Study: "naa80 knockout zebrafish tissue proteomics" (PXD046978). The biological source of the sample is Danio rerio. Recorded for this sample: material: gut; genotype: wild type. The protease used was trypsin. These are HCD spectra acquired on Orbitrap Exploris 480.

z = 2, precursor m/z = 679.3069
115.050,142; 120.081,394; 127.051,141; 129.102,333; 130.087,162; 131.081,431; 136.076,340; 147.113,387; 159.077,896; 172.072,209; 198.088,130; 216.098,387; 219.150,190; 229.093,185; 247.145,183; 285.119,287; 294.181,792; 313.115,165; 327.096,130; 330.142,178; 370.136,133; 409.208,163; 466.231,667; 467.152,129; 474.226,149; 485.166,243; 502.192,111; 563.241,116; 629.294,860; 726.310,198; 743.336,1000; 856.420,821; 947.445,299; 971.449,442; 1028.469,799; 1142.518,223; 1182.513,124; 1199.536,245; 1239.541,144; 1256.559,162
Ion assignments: 147.11: y1; 294.18: y2; 409.21: y3; 466.23: y4; 629.29: y5; 743.34: y6; 856.42: y7; 971.45: y8; 1028.47: y9; 1142.52: y10; 1199.54: y11; 1256.56: y12; 159.08: b2; 216.10: b3; 330.14: b4; 502.19: b6; 129.10: y1-18; 130.09: y1-17; 726.31: y6-17; 563.24: y10-17^2+; 1182.51: y11-17; 1239.54: y12-17; 198.09: b3-18; 313.12: b4-17; 370.14: b5-17; 485.17: b6-17; 131.08: a2; 115.05: int(GG); 172.07: int(GN); 229.09: int(GGN); 120.08: imm. F; 136.08: imm. Y
Peptide candidates:
  TGGNGDLNYGDFK (confidence 0.99)
Modifications: none
Monoisotopic mass: 1356.5946 Da
Matched intensity: 88%
Source protein: Apolipoprotein Bb, tandem duplicate 1 isoform X1 (apobb.1, A0A8M2B7H0)
Residues: 3192-3204
Protein's organism: Danio rerio
Residues the ladder does not order: none